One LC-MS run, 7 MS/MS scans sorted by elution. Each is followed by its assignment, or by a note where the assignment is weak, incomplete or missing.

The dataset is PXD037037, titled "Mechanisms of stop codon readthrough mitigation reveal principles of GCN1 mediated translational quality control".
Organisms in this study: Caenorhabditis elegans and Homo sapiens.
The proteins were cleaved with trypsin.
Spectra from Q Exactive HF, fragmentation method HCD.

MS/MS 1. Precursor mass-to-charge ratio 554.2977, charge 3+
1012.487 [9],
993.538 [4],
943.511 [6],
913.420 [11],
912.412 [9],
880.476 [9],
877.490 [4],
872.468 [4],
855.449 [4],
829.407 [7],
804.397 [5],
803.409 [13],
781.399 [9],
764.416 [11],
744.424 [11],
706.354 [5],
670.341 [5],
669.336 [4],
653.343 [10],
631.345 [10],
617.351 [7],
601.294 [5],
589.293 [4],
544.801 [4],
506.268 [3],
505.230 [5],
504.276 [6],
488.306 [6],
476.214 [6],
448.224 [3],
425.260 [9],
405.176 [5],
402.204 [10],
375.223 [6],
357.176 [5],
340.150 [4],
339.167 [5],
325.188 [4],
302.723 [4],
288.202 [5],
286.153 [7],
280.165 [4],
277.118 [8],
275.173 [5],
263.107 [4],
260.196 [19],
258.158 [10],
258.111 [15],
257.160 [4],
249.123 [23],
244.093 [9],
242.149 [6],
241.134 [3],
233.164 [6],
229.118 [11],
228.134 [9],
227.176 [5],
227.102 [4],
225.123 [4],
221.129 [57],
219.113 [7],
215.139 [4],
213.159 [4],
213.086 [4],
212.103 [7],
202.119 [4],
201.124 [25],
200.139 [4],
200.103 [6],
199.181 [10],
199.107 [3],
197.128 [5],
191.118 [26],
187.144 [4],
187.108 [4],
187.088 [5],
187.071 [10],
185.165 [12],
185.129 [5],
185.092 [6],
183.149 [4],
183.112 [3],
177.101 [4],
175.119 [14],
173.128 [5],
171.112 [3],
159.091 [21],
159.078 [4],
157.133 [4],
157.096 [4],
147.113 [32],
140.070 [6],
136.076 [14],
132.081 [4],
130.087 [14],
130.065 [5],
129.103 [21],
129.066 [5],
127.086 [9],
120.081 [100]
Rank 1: AFGEALQAQLNELQK isolated at M+1 (very strong)
Modified residues: none | Explained intensity: 32% | Precursor neutral mass: 1659.871 Da (M+1 peak) | Order taken from the database: A1-F2, G3-E4, N11-L13
Assigned peaks:
ion	m/z
F immonium	120.081
y_1-H2O	129.103
y_1-NH3	130.087
y_1	147.113
a_2	191.118
b_2	219.113
y_2-H2O	257.160
int(GEA)	258.111
y_2	275.173
int(LNE-H2O)	339.167
int(LNE)	357.176
b_4	405.176
b_5	476.214
b_6	589.293
y_5	631.345
y_6	744.424
y_7-NH3	855.449
y_7	872.468
y_8	943.511

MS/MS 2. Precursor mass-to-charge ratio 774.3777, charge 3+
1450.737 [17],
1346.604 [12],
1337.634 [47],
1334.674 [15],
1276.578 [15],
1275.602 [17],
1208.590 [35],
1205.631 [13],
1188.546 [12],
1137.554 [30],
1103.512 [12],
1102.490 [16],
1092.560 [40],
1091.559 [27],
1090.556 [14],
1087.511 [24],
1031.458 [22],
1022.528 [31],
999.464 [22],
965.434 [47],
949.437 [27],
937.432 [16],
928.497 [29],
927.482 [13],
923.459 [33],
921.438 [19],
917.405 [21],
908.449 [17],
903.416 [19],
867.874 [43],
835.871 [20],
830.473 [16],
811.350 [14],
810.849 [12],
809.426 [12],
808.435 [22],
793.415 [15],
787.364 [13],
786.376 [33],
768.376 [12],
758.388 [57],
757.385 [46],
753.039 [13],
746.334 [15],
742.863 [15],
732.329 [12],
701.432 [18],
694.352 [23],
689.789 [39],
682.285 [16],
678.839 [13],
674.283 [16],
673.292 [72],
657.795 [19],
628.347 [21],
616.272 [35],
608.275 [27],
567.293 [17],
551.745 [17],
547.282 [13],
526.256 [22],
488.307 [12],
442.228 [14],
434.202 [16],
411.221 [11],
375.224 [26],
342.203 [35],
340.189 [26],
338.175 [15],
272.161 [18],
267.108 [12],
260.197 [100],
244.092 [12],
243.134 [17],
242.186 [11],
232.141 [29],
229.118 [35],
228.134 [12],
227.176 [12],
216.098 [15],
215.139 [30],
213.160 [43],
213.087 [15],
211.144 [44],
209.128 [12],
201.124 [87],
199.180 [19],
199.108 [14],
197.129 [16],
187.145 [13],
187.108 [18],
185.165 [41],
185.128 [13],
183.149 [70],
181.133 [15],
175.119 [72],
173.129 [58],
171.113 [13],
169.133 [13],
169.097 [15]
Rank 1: TREGNDLYH[+15.9949]EM[+15.9949]IEGGVIDLK (weak)
Precursor neutral mass: 2320.111 Da
Assigned peaks:
ion	m/z
y_2-H2O	242.186
int(EGG)	244.092
y_2	260.197
y_7-H2O^2	342.203
y_3	375.224
y_4	488.307
b_9^2	551.745
b_10^2	616.272
b_6	673.292
b_11^2	689.789
b_12^2	746.334
p-CH4SO^3	753.039
y_13^2	768.376
b_7	786.376
b_13^2	810.849
b_13^2 isotope	811.350
y_8	830.473
b_15^2	867.874
b_16^2	917.405
a_8	921.438
b_8	949.437
b_17-NH3^2	965.434
b_18^2	1031.458
b_9	1102.490

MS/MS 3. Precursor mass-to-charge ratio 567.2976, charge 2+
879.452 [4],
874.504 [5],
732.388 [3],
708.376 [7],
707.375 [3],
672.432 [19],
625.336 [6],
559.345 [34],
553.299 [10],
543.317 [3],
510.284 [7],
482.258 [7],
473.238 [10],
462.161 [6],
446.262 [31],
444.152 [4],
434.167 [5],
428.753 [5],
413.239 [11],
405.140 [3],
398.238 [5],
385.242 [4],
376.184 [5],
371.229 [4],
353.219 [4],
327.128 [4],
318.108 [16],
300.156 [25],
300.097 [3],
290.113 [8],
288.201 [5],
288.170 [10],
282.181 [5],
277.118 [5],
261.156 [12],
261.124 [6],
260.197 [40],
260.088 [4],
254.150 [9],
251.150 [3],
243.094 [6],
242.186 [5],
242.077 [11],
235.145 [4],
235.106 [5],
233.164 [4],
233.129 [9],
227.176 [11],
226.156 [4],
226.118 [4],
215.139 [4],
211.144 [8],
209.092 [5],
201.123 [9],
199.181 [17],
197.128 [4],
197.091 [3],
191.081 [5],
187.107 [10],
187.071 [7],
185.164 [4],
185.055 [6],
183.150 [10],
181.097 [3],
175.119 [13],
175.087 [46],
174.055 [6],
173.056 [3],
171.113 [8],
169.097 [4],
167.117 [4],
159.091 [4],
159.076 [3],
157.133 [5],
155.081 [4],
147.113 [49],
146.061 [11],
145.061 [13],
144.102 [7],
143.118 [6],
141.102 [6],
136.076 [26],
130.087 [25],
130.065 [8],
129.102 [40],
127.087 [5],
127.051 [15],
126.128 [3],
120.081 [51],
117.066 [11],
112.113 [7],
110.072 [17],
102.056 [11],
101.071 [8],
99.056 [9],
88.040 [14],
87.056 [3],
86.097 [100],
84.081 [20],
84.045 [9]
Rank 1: GSDW[+15.9949]ILGELK (strong)
Modified residues: oxidation on W4 | Explained intensity: 48% | Precursor neutral mass: 1132.581 Da | Order taken from the database: G1-S2, G7-E8
Assigned peaks:
ion	m/z
E-H2O immonium	84.045
K-NH3 immonium	84.081
L/I immonium	86.097
D immonium	88.040
E immonium	102.056
a_2	117.066
b_2-H2O	127.051
y_1-H2O	129.102
y_1-NH3	130.087
b_2	145.061
y_1	147.113
W immonium	159.091
b_3-H2O	242.077
y_2-H2O	242.186
b_3	260.088
y_2	260.197
int(LGE)	300.156
y_3-H2O	371.229
int(SDW[+15.9949])	405.140
int(ILGE)	413.239
y_7-H2O^2	428.753
a_4	434.167
b_4-H2O	444.152
y_4	446.262
b_4	462.161
y_5	559.345
y_6	672.432
y_7	874.504

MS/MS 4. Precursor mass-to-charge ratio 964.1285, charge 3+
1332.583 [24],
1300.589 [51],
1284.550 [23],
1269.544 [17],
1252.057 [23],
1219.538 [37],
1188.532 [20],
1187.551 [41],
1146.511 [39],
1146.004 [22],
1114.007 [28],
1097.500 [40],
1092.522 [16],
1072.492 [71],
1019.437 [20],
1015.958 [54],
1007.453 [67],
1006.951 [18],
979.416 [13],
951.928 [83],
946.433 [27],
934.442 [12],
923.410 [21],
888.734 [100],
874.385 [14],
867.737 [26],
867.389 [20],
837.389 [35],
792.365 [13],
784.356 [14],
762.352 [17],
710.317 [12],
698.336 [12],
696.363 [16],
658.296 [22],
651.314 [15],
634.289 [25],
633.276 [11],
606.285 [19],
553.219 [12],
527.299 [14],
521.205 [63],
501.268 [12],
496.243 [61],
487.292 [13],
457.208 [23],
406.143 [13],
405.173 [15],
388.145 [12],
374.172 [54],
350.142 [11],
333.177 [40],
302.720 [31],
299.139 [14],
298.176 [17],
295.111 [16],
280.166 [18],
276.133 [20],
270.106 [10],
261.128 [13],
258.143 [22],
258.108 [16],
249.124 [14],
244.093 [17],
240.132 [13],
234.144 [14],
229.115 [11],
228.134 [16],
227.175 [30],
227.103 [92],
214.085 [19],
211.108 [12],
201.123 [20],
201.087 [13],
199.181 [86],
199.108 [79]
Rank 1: IIPEFM[+15.9949]IQGGDFTRGN[+0.9840]GTGGESIYGEK (strong)
Modified residues: oxidation on M6 and deamidation on N16 | Explained intensity: 55% | Precursor neutral mass: 2889.364 Da | Order taken from the database: P3-E4, G10-D11, F12-R14, G15-N16, G17-E21, S22-I23, G25-K27
Assigned peaks:
ion	m/z
a_2	199.181
b_2	227.175
int(GGE)	244.093
y_2-H2O	258.143
y_3	333.177
int(PEF)	374.172
y_4	496.243
int(PEFM[+15.9949])	521.205
int(PEFM[+15.9949]I)	634.289
y_6	696.363
y_16^2	837.389
y_25^3	888.734
y_18^2	923.410
y_19^2	951.928
y_20-H2O^2	1006.951
y_20-NH3^2	1007.453
y_20^2	1015.958
y_21^2	1072.492
y_11	1097.500
y_22-CH4SO^2	1114.007
y_22^2	1146.004
y_22^2 isotope	1146.511
y_23-CH4SO^2	1187.551
y_23^2	1219.538
y_13	1269.544
y_25-CH4SO^2	1300.589
y_25^2	1332.583

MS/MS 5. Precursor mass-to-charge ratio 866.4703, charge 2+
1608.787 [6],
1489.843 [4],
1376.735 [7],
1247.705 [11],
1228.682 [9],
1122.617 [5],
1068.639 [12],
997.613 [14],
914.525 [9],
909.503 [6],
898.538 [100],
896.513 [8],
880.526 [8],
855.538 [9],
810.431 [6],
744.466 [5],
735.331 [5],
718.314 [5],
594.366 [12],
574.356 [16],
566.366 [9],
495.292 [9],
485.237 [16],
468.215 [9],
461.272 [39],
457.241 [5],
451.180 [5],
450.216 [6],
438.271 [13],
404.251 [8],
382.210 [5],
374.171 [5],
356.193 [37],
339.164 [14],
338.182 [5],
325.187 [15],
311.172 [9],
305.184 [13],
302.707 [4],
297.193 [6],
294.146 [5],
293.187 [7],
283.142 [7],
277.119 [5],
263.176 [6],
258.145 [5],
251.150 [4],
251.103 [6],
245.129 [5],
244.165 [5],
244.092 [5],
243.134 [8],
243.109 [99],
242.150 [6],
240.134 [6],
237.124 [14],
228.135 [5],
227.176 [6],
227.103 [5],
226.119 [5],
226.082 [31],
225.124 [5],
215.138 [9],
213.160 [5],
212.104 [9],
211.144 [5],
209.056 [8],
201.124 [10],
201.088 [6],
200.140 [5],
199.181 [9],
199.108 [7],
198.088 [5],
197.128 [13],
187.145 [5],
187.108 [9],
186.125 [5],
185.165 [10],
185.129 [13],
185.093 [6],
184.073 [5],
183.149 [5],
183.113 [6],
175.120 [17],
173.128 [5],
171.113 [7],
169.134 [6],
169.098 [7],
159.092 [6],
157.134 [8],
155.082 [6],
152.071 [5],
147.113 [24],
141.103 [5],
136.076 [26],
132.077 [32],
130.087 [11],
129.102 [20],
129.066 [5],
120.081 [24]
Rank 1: unidentified
Precursor neutral mass: 1730.926 Da

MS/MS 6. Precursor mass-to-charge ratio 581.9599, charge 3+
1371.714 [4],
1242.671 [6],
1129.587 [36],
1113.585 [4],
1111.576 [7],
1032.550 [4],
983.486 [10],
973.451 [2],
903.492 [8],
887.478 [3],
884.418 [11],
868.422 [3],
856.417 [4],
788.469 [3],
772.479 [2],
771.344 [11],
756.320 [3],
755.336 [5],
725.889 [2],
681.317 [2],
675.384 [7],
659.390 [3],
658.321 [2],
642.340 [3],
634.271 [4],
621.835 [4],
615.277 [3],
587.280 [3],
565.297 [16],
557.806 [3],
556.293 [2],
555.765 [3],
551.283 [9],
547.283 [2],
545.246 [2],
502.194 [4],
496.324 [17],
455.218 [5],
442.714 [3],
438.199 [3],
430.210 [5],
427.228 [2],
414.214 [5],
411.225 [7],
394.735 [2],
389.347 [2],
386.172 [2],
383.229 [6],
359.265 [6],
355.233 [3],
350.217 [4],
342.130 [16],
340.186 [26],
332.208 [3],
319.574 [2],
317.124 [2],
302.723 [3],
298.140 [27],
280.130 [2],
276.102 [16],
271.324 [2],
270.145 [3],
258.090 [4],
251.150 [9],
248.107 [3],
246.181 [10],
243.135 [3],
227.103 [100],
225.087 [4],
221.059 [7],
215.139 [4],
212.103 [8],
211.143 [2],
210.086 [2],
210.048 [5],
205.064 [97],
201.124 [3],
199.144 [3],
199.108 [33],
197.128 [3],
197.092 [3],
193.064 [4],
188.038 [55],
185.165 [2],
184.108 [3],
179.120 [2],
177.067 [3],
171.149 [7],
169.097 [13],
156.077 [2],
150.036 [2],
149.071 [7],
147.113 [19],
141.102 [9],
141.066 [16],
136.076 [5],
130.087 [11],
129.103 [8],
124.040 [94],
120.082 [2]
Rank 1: no peptide assigned
Precursor neutral mass: 1742.858 Da

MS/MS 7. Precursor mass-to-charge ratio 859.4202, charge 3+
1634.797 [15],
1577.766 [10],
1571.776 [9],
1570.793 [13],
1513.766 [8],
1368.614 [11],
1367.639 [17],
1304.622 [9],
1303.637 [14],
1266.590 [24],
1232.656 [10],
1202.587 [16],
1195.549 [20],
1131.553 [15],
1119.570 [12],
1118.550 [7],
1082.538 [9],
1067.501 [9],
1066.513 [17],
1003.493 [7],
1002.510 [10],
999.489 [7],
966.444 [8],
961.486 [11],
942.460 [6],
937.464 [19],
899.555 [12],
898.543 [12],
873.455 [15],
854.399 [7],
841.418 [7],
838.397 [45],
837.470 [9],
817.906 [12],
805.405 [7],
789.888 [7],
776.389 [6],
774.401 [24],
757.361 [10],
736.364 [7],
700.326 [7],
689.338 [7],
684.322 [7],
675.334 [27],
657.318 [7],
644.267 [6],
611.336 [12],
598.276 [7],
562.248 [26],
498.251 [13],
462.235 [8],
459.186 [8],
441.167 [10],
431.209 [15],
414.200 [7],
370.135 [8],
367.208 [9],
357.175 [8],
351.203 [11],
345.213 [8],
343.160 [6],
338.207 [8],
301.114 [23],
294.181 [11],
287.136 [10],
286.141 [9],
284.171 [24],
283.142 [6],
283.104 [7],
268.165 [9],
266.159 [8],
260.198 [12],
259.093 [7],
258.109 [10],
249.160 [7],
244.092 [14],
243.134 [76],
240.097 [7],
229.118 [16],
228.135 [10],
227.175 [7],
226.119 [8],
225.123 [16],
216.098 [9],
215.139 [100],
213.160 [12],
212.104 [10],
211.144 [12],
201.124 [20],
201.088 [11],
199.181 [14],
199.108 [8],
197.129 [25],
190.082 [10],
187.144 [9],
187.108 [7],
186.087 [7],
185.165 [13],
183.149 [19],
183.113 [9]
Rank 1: ELLN[+0.9840]GQSAQGPLTAEEVYLMM[+15.9949]HK (strong)
Modified residues: deamidation on N4 and oxidation on M21 | Explained intensity: 54% | Precursor neutral mass: 2575.239 Da | Order taken from the database: E1-L2, L3-Q9, P11-L12, H22-K23
Assigned peaks:
ion	m/z
a_2	215.139
b_2-H2O	225.123
b_2	243.134
y_2-H2O	266.159
int(GPL)	268.165
int(QGP)	283.142
y_2	284.171
int(LN[+0.9840]G)	286.141
int(QSA)	287.136
int(N[+0.9840]GQ)	301.114
b_3-H2O	338.207
y_3-CH4SO	367.208
int(LN[+0.9840]GQ)	414.200
y_3	431.209
y_4-CH4SO	498.251
y_4	562.248
y_9^2	598.276
y_5-CH4SO	611.336
y_5	675.334
y_11^2	684.322
y_6-CH4SO	774.401
y_14^2	817.906
y_6	838.397
y_7	937.464
b_9	942.460
b_10	999.489
y_8-CH4SO	1002.510
y_8	1066.513
y_9-CH4SO	1131.553
y_9	1195.549
y_10-CH4SO	1202.587
y_10	1266.590
y_11-CH4SO	1303.637
y_11	1367.639
y_13-CH4SO	1513.766
y_14-CH4SO	1570.793
y_13	1577.766
y_14	1634.797